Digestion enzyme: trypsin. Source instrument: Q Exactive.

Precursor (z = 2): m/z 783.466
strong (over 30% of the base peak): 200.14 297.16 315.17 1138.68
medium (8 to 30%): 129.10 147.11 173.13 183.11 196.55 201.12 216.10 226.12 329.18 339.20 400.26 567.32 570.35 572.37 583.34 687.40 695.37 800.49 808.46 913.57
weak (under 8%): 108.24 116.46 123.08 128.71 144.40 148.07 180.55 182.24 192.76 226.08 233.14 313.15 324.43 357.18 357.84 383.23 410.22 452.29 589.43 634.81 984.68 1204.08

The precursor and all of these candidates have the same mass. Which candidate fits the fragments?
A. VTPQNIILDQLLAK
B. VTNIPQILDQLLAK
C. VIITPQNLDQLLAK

B; VTNIPQILDQLLAK. Totals of matched b and y ions: 6 for A, 8 for B and 4 for C.

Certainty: confident
Fragment matches:
y1-H2O+ 129.10
y1+ 147.11
a2+ 173.13
b2-H2O+ 183.11
y2-H2O+ 200.14
b2+ 201.12
int TN 216.10
int PQ 226.12
b3-H2O+ 297.16
b3+ 315.17
int TNI 329.18
int IPQ 339.20
int LDQ 357.18
int IPQI 452.29
int PQILD 567.32
y5+ 572.37
y6+ 687.40
int PQILDQ 695.37
y7+ 800.49
y8+ 913.57
y10+ 1138.68